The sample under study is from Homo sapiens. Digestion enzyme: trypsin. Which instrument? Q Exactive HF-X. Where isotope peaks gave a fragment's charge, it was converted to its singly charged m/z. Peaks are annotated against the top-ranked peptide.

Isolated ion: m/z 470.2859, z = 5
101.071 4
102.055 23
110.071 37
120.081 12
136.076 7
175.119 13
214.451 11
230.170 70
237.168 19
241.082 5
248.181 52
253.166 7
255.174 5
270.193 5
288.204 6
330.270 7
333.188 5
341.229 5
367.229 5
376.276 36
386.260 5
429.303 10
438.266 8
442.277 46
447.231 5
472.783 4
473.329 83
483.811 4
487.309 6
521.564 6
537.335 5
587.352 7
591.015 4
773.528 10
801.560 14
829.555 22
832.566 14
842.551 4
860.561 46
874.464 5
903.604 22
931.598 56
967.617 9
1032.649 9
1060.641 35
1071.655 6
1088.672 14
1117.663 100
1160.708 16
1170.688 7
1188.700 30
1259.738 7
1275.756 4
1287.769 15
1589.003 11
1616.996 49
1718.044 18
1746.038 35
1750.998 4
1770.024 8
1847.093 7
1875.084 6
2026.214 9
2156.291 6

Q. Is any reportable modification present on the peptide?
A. Yes, the peptide bears a TMT 6/10/11-plex tag on the N-terminus, a TMT 6/10/11-plex tag on K1, a TMT 6/10/11-plex tag on K10 and a TMT 6/10/11-plex tag on K14.

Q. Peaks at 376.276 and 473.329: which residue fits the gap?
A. The interval measures 97.053 and matches proline (P), residue mass 97.053.

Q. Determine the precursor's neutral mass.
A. Neutral mass = 5 × (m/z − 1.00728) = 2346.393 Da.

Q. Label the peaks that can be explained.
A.
m/z 376.276: y1 +K(tmt)
m/z 473.329: y2 +P
m/z 237.168: y2++
m/z 1088.672: y5 +K(tmt)EE
m/z 1287.769: y8 +GAA
m/z 333.188: y12^5
m/z 773.528: b3 +(tmt)-K(tmt)VS
m/z 860.561: b4 +S
m/z 931.598: b5 +A
m/z 1060.641: b6 +E
m/z 1117.663: b7 +G
m/z 1188.700: b8 +A
m/z 1259.738: b9 +A
m/z 1616.996: b10 +K(tmt)
m/z 1746.038: b11 +E
m/z 1875.084: b12 +E
m/z 1071.655: y5-NH3
m/z 842.551: b4-H2O
m/z 1170.688: b8-H2O
m/z 832.566: a4
m/z 903.604: a5
m/z 1032.649: a6
m/z 1160.708: a8
m/z 1589.003: a10
m/z 1718.044: a11
m/z 1847.093: a12
m/z 429.303: int(AK(tmt))
m/z 487.309: int(K(tmt)E)
m/z 102.055: imm. E
m/z 230.170: intact tag

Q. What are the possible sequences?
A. (tmt)-K(tmt)VSSAEGAAK(tmt)EEPK(tmt)
Estimated confidence: 0.99
Close rivals: none close